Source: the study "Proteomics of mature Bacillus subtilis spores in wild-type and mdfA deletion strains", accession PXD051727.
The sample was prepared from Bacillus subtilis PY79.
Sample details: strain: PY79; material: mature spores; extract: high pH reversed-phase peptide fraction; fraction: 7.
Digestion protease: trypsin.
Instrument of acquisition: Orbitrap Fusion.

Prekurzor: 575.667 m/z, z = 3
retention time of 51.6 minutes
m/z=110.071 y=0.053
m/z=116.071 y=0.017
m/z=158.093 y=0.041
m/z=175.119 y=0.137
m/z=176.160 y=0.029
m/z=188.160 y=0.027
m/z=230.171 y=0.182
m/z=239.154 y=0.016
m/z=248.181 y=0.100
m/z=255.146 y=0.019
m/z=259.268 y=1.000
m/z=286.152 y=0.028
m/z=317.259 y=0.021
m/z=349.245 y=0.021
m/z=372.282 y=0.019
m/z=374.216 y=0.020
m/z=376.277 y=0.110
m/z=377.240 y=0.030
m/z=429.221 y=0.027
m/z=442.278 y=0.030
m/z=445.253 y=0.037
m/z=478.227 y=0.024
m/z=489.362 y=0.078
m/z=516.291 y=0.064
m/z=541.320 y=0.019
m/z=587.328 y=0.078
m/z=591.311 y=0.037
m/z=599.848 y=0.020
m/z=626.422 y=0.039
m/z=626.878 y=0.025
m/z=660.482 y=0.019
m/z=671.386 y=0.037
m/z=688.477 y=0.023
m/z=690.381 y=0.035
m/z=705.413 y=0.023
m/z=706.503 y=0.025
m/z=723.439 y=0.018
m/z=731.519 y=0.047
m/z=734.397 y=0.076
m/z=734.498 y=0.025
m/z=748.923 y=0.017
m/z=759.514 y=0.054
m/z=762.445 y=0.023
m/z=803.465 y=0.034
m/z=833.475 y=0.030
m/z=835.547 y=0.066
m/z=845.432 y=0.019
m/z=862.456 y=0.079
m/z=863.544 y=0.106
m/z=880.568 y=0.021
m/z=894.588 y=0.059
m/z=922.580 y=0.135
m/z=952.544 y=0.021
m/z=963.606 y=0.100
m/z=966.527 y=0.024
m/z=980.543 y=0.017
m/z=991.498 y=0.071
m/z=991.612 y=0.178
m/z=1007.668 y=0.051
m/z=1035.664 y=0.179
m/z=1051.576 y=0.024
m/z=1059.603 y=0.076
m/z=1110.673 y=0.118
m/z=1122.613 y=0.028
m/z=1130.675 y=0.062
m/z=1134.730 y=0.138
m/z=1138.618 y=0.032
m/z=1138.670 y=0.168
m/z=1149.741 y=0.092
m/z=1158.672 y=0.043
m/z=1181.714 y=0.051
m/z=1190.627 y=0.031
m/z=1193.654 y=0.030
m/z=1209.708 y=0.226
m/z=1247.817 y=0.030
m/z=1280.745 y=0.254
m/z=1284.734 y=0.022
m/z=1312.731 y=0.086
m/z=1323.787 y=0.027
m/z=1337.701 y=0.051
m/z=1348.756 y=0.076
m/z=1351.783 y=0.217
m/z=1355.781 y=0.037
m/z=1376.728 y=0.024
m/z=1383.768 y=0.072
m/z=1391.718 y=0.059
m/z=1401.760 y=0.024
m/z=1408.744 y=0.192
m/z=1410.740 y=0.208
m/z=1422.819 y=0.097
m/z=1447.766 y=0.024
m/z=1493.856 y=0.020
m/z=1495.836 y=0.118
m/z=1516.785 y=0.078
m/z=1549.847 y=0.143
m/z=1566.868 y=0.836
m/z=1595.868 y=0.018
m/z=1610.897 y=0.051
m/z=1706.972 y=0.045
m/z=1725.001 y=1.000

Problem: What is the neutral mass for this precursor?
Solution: By the relation M = (m/z − 1.00728) × 3, M is 1723.979 Da.

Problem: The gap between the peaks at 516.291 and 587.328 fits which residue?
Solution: The gap amounts to 71.037; the matching residue is alanine (A) at residue mass 71.037.

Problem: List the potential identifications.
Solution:
  (+229.16)-FK(+229.16)EQFAAAAAGR, probability 0.99

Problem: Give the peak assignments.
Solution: 175.119: y1, 374.216: y4, 445.253: y5, 516.291: y6, 587.328: y7, 734.397: y8, 862.456: y9, 991.498: y10, 1348.756: y11, 377.240: b1, 734.498: b2, 863.544: b3, 1138.670: b5, 1209.708: b6, 1280.745: b7, 1351.783: b8, 1422.819: b9, 1493.856: b10, 158.093: y1-NH3, 286.152: y3-NH3, 845.432: y9-NH3, 349.245: a1, 706.503: a2, 835.547: a3, 1110.673: a5, 1181.714: a6, 1323.787: a8, 1725.001: prec, 230.171: whole tag

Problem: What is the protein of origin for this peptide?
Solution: Superoxide dismutase [Mn] (sodA, P54375), residues 115 to 126.